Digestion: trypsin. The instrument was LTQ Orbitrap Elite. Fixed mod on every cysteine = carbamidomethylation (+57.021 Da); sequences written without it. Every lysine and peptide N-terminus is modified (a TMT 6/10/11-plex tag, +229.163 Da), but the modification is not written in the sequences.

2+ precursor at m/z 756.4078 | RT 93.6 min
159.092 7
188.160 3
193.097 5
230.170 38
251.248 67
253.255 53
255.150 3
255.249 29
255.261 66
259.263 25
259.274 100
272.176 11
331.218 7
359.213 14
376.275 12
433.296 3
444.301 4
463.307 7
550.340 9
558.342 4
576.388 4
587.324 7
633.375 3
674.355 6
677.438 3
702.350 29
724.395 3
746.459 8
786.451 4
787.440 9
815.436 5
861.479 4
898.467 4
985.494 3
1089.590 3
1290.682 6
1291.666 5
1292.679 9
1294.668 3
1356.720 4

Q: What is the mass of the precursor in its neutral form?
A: 1510.801 Da, calculated as (m/z − 1.00728) × 2.

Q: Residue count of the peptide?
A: It has 9 residues.

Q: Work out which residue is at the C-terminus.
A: Lysine, written K.

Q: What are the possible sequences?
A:
1. ELDDLM(+15.99)SSK [near certain]

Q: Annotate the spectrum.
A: 230.170 whole tag, 331.218 a_1, 359.213 b_1, 376.275 y_1, 444.301 a_2, 463.307 y_2, 550.340 y_3, 587.324 b_3, 633.375 y_4-CH4SO, 674.355 a_4, 702.350 b_4, 746.459 y_5-CH4SO, 787.440 a_5, 815.436 b_5, 898.467 b_6-CH4SO

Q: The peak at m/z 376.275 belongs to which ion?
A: Assignment for m/z 376.275: y_1, i.e. the last residue (K), charge 1+.

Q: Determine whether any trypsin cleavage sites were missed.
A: Zero.

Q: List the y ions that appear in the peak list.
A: y1, y2 and y3.

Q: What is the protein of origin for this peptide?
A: Myosin heavy chain (MGAL_10B062845, A0A8B6EPW8), residues 1037 to 1045.